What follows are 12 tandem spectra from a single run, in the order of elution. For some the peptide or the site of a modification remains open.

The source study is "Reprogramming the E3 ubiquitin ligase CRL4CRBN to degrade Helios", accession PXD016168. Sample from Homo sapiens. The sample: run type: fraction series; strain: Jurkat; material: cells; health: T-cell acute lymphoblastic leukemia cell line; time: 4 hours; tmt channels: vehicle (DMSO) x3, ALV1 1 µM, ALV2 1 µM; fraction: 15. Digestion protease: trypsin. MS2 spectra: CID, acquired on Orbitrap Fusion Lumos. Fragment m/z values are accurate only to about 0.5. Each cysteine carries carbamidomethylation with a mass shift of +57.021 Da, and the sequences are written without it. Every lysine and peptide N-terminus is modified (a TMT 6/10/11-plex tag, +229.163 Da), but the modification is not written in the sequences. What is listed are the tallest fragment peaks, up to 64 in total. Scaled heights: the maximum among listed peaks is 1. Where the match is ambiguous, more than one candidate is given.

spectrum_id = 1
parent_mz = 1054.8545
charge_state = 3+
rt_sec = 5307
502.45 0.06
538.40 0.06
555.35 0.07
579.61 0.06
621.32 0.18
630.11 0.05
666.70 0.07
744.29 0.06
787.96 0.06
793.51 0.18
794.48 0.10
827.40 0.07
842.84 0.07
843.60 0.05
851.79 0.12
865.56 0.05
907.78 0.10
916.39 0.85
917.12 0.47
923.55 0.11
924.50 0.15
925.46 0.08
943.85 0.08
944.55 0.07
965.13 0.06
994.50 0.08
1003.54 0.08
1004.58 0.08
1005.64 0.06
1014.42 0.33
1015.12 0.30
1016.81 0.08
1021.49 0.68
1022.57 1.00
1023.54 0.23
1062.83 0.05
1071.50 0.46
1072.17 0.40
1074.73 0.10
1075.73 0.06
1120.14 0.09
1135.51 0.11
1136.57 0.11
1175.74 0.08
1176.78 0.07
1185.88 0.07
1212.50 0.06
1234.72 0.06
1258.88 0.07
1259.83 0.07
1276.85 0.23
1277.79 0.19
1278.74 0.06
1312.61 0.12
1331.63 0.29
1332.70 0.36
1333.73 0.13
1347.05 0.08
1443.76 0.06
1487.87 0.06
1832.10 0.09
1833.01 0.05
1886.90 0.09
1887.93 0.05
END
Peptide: not identified

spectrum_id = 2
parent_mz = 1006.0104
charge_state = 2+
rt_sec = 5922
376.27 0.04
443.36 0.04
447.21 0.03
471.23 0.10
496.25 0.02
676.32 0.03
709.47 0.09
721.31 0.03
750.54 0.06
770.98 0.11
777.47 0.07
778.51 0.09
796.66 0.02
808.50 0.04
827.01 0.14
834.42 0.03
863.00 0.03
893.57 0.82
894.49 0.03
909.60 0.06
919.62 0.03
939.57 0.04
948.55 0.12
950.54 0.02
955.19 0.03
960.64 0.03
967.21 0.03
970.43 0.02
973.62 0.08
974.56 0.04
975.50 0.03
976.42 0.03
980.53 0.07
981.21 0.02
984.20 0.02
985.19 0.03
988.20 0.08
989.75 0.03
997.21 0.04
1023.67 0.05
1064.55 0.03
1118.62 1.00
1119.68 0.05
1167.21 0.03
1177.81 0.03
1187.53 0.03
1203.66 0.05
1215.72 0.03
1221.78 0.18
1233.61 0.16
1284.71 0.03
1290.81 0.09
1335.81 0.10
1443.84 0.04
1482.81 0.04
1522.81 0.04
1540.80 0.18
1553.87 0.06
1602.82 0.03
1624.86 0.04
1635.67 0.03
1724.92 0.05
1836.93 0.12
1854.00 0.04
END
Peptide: GPSPPLN(+0.98)GNILSCSPDR 0.99
Species: Homo sapiens
Annotation: 721.31 (y6), 834.42 (y7 +L), 1118.62 (y10 +GNI), 1233.61 (y11 +N(+0.98)), 1443.84 (y13 +PL), 1540.80 (y14 +P), 770.98 (y14(2+)), 1724.92 (y16 +PS), 863.00 (y16(2+)), 471.23 (b3 +GPS), 778.51 (b6 +PPL), 893.57 (b7 +N(+0.98)), 950.54 (b8 +G), 1064.55 (b9 +N), 1177.81 (b10 +I), 1290.81 (b11 +L), 1624.86 (b14 +SCS), 1836.93 (b16 +PD), 1215.72 (y11-18), 1522.81 (y14-18), 443.36 (a3), 750.54 (a6), 997.21 (p-18(2+)), 894.49 (b7 M+1), 1119.68 (y10 M+1)

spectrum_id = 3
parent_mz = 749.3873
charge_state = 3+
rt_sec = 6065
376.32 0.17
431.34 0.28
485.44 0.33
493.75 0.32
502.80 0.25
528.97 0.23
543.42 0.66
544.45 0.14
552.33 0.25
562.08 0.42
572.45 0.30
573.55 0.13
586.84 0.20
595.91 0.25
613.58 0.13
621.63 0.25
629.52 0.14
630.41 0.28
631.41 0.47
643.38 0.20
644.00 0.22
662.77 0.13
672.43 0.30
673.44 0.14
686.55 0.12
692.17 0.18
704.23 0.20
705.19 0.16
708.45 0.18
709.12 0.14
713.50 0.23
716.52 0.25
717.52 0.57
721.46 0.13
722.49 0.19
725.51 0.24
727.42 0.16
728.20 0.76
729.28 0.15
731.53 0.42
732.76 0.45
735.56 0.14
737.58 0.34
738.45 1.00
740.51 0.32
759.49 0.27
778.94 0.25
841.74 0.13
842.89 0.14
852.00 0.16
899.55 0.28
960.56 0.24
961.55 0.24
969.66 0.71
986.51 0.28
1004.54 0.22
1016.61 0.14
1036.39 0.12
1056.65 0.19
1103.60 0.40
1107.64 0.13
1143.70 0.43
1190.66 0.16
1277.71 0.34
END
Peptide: ETIDN(+0.98)NSVSSPLQSLQQR 0.50; else ETIDNN(+0.98)SVSSPLQSLQQR 0.45
Too few site-determining ions to place the modification firmly.
Species: Homo sapiens
Annotation, assuming the first: 431.34 (y3 +QQR), 631.41 (y5 +SL), 759.49 (y6 +Q), 969.66 (y8 +PL), 485.44 (y8(2+)), 1056.65 (y9 +S), 528.97 (y9(2+)), 1143.70 (y10 +S), 572.45 (y10(2+)), 722.49 (y13(2+) +NSV), 1004.54 (b7), 1103.60 (b8 +V), 1190.66 (b9 +S), 595.91 (b9(2+)), 1277.71 (b10 +S), 852.00 (b14(2+)), 986.51 (b7-18), 586.84 (b9-18(2+)), 630.41 (b10-18(2+)), 735.56 (b12-18(2+)), 899.55 (b6-18 or b15-18(2+))

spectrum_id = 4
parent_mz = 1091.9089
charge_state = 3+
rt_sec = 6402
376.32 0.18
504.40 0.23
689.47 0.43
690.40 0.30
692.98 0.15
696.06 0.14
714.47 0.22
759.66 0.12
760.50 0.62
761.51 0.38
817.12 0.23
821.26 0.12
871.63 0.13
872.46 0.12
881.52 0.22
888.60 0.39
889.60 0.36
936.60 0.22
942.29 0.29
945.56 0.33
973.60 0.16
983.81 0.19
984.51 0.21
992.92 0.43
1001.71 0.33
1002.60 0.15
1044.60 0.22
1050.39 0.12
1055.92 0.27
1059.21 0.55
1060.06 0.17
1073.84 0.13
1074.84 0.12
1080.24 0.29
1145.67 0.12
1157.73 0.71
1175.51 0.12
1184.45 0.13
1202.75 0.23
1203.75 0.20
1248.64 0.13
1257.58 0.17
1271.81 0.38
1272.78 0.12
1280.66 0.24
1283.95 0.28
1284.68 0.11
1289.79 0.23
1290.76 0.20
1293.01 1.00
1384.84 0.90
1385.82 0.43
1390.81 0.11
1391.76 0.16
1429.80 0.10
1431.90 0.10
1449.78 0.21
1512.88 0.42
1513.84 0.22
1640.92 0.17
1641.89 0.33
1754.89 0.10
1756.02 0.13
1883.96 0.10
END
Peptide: VSGLQGSDALNIQQN(+0.98)QTSGGSLQAGQQK 0.40; else VSGLQGSDALNIQQ(+0.98)NQTSGGSLQAGQQK 0.25; else VSGLQGSDALNIQQNQ(+0.98)TSGGSLQAGQQK 0.15; else VSGLQGSDALNIQ(+0.98)QNQTSGGSLQAGQQK 0.15
Too few site-determining ions to place the modification firmly.
Species: Homo sapiens
Annotation, assuming the first: 376.32 (y1 +K), 504.40 (y2 +Q), 689.47 (y4 +GQ), 760.50 (y5 +A), 888.60 (y6 +Q), 1001.71 (y7 +L), 1145.67 (y9 +GS), 1202.75 (y10 +G), 1289.79 (y11 +S), 1390.81 (y12 +T), 696.06 (y12(2+)), 881.52 (y15(2+) +QN(+0.98)Q), 945.56 (y16(2+) +Q), 1059.21 (y18(2+) +NI), 1280.66 (y23(2+)), 1429.80 (y26(2+) +GLQ), 714.47 (b5), 973.60 (b8 +GSD), 1044.60 (b9 +A), 1157.73 (b10 +L), 1384.84 (b12 +NI), 692.98 (b12(2+)), 1512.88 (b13 +Q), 1640.92 (b14 +Q), 821.26 (b14(2+)), 1756.02 (b15 +N(+0.98)), 1883.96 (b16 +Q), 992.92 (b17(2+) +T), 1257.58 (b23(2+)), 1293.01 (b24(2+) +A), 1449.78 (b27(2+) +GQQ), 871.63 (y6-17), 936.60 (y16-18(2+)), 1248.64 (b23-18(2+)), 761.51 (y5 M+1), 1002.60 (y7 M+1), 1203.75 (y10 M+1), 1290.76 (y11 M+1), 1513.84 (b13 M+1)

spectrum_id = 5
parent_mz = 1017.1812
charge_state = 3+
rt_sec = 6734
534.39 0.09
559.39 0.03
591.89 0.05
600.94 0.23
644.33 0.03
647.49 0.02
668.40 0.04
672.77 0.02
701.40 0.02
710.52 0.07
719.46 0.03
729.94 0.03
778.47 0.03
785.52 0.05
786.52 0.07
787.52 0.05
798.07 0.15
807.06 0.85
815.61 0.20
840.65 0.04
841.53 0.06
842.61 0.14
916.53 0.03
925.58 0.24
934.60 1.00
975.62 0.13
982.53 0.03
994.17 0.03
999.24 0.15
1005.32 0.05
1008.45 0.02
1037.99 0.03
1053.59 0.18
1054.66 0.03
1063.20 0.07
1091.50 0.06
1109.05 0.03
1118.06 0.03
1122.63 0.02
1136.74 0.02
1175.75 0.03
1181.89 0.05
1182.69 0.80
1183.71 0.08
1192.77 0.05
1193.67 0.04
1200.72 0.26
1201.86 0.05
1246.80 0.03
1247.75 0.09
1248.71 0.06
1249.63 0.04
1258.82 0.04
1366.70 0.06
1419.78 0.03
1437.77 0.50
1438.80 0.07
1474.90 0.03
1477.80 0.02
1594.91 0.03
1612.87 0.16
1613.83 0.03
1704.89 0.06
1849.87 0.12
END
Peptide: SISSSSFGAEPSAPGGGGSPGACPALGTK 0.99
Species: Homo sapiens
Annotation: 534.39 (y3 +GTK), 647.49 (y4 +L), 815.61 (y6 +PA), 975.62 (y7 +C), 1200.72 (y10 +PGA), 600.94 (y10(2+)), 729.94 (y14(2+)), 1612.87 (y16 +PG), 807.06 (y16(2+)), 842.61 (y17(2+) +A), 934.60 (y19(2+) +PS), 999.24 (y20(2+) +E), 1063.20 (y22(2+) +GA), 1136.74 (y23(2+) +F), 778.47 (b6), 982.53 (b8 +FG), 1053.59 (b9 +A), 1182.69 (b10 +E), 1366.70 (b12 +PS), 1437.77 (b13 +A), 1849.87 (b19), 1037.99 (b22(2+) +PGA), 1118.06 (b23(2+) +C), 1594.91 (y16-18), 798.07 (y16-18(2+)), 1419.78 (b13-18), 916.53 (b19-18(2+)), 1109.05 (b23-18(2+)), 925.58 (b7 or b19(2+)), 1054.66 (b9 M+1), 1201.86 (y10 M+1), 1438.80 (b13 M+1), 1613.83 (y16 M+1)

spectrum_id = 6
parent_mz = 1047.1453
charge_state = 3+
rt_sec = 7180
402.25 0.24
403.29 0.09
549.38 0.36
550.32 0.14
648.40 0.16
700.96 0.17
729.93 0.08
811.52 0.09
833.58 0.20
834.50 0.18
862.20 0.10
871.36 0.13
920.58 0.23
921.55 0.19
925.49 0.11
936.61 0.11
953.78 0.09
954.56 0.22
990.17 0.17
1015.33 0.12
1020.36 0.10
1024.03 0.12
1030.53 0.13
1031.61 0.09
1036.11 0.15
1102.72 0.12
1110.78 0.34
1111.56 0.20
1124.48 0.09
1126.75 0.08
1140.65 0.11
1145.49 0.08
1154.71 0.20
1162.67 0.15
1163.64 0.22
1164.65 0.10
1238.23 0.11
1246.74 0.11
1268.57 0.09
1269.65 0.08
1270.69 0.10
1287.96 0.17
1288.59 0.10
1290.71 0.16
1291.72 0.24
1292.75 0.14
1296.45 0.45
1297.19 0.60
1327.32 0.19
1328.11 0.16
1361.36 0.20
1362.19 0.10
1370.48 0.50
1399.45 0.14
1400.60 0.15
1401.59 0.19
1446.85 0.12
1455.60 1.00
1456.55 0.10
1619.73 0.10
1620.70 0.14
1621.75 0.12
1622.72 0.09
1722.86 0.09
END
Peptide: CDN(+0.98)SSM(+15.99)SLQMGYTQGANQSGQVFGLGR 0.30; else CDNSSM(+15.99)SLQMGYTQ(+0.98)GANQSGQVFGLGR 0.30; else CDNSSM(+15.99)SLQ(+0.98)MGYTQGANQSGQVFGLGR 0.15; else CDNSSM(+15.99)SLQMGYTQGANQSGQVFGLGR isolated at M+1 0.05
Annotation, assuming the first: 402.25 (y4), 549.38 (y5 +F), 648.40 (y6 +V), 833.58 (y8 +GQ), 920.58 (y9 +S), 1162.67 (y11 +NQ), 1290.71 (y13 +GA), 1400.60 (b10), 1620.70 (b12 +GY), 925.49 (b14(2+) +TQ), 1110.78 (b18(2+)), 1246.74 (b21(2+) +SGQ), 1296.45 (b22(2+) +V), 1722.86 (y17-17), 1124.48 (b8-17), 700.96 (y14-18(2+) or b10(2+)), 403.29 (y4 M+1), 550.32 (y5 M+1), 1621.75 (b12 M+1)

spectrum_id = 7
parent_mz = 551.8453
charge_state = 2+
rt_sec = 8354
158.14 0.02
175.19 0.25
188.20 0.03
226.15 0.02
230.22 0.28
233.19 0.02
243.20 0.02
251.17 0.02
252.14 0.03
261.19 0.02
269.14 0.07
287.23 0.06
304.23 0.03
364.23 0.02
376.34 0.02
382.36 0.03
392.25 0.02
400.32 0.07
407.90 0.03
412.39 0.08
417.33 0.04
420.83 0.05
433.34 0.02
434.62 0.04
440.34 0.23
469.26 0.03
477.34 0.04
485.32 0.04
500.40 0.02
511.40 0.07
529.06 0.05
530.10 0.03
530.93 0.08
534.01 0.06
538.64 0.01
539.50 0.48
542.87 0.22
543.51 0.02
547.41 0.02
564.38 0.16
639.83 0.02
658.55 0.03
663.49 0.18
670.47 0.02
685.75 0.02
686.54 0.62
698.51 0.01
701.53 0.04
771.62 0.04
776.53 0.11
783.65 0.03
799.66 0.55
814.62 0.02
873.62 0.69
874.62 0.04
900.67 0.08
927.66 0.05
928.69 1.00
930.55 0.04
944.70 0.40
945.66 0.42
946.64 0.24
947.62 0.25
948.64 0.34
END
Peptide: PIVFIER 0.95
Annotation: 175.19 (y1 +R), 304.23 (y2 +E), 417.33 (y3 +I), 564.38 (y4 +F), 663.49 (y5 +V), 776.53 (y6 +I), 440.34 (b2 +PI), 539.50 (b3 +V), 686.54 (b4 +F), 799.66 (b5 +I), 928.69 (b6 +E), 287.23 (y2-17), 400.32 (y3-17), 412.39 (a2), 511.40 (a3), 658.55 (a4), 771.62 (a5), 900.67 (a6), 542.87 (p-18(2+))

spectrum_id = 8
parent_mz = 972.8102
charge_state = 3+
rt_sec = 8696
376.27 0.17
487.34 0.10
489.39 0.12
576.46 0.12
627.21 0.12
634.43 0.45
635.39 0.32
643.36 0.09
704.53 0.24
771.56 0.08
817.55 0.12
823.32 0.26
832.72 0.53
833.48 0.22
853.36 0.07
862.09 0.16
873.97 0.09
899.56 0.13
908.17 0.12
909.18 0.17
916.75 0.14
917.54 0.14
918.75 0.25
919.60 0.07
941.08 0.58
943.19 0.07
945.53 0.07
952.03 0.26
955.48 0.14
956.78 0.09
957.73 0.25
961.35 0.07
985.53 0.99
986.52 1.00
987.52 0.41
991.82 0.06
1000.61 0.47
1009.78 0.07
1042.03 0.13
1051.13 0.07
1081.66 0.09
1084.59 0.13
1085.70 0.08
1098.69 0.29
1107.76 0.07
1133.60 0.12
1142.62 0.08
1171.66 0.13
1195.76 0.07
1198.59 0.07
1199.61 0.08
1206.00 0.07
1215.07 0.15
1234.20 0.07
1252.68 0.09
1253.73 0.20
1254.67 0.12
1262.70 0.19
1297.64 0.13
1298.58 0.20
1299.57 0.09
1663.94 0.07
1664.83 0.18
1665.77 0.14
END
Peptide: VSAFPGPADQM(+15.99)TDTPAVPSTFYSQR isolated at M+1 0.90
Species: Homo sapiens
Annotation: 985.53 (y8), 1084.59 (y9 +V), 1252.68 (y11 +PA), 1215.07 (y22(2+)), 487.34 (b3 +VSA), 634.43 (b4 +F), 1199.61 (b10), 1663.94 (b14), 832.72 (b14(2+)), 916.75 (b16(2+) +PA), 1206.00 (y22-18(2+)), 823.32 (b14-18(2+)), 1171.66 (a10), 956.78 (b8 or b17-18(2+)), 1085.70 (y9 M+1)

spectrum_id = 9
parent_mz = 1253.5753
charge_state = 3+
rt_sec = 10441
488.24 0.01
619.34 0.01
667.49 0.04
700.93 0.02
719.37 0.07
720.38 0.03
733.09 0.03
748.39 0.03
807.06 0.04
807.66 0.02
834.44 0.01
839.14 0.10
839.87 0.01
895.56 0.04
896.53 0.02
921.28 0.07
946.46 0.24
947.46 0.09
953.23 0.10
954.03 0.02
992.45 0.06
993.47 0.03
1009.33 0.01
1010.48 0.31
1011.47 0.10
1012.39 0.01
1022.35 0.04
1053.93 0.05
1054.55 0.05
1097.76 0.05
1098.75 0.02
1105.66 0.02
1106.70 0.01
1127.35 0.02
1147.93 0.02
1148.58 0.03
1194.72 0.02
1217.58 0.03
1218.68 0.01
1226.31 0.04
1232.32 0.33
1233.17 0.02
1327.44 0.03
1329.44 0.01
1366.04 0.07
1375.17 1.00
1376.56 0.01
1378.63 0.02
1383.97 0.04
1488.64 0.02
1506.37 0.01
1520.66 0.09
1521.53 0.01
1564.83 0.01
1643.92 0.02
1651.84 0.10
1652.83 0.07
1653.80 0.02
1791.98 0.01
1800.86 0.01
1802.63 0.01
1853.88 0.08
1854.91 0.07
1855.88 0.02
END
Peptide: EEMEM(+15.99)DPKPDLDSDSWCLLGTDSCRPSL isolated at M+1 0.90; else EEM(+15.99)EMDPKPDLDSDSWCLLGTDSCRPSL isolated at M+1 0.05
Too few site-determining ions to place the modification firmly.
Species: Homo sapiens
Annotation, assuming the first: 719.37 (y6), 1651.84 (y14), 1853.88 (y16 +SD), 619.34 (b3 +EEM), 748.39 (b4 +E), 1010.48 (b6 +M(+15.99)D), 733.09 (b8(2+) +PK), 839.14 (b10(2+) +PD), 953.23 (b12(2+) +LD), 1053.93 (b14(2+) +SD), 1097.76 (b15(2+) +S), 1327.44 (b18(2+) +WCL), 1383.97 (b19(2+) +L), 1520.66 (b22(2+) +GTD), 1011.47 (b6 M+1), 1652.83 (y14 M+1), 1854.91 (y16 M+1)

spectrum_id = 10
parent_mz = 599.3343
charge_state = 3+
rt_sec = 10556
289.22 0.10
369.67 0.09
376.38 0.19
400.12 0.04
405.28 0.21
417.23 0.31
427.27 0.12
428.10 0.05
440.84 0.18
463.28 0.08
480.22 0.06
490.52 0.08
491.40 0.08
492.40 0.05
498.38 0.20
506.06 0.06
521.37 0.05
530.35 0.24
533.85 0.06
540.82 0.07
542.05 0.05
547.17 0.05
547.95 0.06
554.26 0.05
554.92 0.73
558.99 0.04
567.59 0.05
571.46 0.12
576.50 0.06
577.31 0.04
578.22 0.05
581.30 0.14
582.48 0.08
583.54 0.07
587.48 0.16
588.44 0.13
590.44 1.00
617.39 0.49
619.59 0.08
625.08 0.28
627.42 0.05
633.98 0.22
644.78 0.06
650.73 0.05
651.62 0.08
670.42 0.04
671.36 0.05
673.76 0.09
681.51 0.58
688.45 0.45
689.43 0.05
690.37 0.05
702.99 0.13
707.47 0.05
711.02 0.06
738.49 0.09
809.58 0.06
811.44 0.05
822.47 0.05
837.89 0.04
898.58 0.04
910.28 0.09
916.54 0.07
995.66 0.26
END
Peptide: D(-18.01)GLQLAADIASLQNR 0.85
Species: Homo sapiens
Annotation: 289.22 (y2 +NR), 417.23 (y3 +Q), 530.35 (y4 +L), 617.39 (y5 +S), 688.45 (y6 +A), 916.54 (y8 +DI), 738.49 (b5), 809.58 (b6 +A), 405.28 (b6(2+)), 440.84 (b7(2+) +A), 995.66 (b8 +D), 498.38 (b8(2+)), 554.92 (b9(2+) +I), 590.44 (b10(2+) +A), 633.98 (b11(2+) +S), 811.44 (b14(2+) +LQN), 670.42 (y6-18), 671.36 (y6-17), 581.30 (b10-18(2+)), 625.08 (b11-18(2+)), 681.51 (b12-18(2+)), 689.43 (y6 M+1)

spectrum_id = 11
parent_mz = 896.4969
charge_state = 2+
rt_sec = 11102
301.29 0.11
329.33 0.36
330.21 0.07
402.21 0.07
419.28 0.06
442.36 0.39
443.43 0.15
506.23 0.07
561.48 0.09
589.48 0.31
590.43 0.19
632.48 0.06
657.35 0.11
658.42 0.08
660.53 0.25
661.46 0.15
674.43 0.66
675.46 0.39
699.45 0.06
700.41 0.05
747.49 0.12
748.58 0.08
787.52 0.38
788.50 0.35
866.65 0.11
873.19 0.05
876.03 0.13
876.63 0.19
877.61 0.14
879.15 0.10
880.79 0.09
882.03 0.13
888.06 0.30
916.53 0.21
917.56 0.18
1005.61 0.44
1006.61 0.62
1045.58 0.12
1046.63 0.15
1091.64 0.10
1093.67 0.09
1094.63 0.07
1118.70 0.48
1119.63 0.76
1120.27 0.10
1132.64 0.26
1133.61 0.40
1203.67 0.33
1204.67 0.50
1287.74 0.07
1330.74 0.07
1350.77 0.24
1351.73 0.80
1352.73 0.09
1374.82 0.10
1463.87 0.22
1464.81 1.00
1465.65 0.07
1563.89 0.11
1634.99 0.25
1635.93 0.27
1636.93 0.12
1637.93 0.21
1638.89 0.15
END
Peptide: VLFASQ(+0.98)EIPASPFR 0.99
Species: Homo sapiens
Annotation: 419.28 (y3 +PFR), 506.23 (y4 +S), 674.43 (y6 +PA), 787.52 (y7 +I), 916.53 (y8 +E), 1045.58 (y9 +Q(+0.98)), 1132.64 (y10 +S), 1203.67 (y11 +A), 1350.77 (y12 +F), 1463.87 (y13 +L), 329.33 (b1 +V), 442.36 (b2 +L), 589.48 (b3 +F), 660.53 (b4 +A), 747.49 (b5 +S), 876.63 (b6 +Q(+0.98)), 1005.61 (b7 +E), 1118.70 (b8 +I), 402.21 (y3-17), 657.35 (y6-17), 301.29 (a1), 561.48 (a3), 632.48 (a4), 443.43 (b2 M+1)

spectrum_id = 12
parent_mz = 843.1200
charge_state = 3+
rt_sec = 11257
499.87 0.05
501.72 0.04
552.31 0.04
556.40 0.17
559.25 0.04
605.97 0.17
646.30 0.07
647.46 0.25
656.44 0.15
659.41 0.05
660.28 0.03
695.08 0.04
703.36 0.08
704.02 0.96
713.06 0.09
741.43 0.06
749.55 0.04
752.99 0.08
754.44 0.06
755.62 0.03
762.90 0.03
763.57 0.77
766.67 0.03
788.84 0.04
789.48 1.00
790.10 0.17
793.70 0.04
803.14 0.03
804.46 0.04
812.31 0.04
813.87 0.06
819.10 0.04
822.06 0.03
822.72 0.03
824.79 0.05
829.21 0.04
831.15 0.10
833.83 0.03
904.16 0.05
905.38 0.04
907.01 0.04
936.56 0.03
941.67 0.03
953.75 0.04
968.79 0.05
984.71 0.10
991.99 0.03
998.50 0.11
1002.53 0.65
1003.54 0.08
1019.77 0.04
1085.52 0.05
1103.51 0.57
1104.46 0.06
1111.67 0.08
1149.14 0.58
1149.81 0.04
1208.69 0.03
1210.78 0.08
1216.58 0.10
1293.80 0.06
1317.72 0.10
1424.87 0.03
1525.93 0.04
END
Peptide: VLLEAGEGLVTITPTTGSDGRPD 0.99
Species: Homo sapiens
Annotation: 559.25 (y5), 646.30 (y6 +S), 703.36 (y7 +G), 804.46 (y8 +T), 1002.53 (y10 +PT), 501.72 (y10(2+)), 1103.51 (y11 +T), 552.31 (y11(2+)), 1216.58 (y12 +I), 1317.72 (y13 +T), 659.41 (y13(2+)), 998.50 (b8), 1111.67 (b9 +L), 556.40 (b9(2+)), 1210.78 (b10 +V), 605.97 (b10(2+)), 1424.87 (b12 +TI), 713.06 (b12(2+)), 1525.93 (b13 +T), 763.57 (b13(2+)), 1149.14 (b21(2+)), 1085.52 (y11-18), 1293.80 (b11-18), 647.46 (b11-18(2+)), 704.02 (b12-18(2+)), 754.44 (b13-18(2+)), 656.44 (b11(2+) or a4), 1003.54 (y10 M+1), 1104.46 (y11 M+1)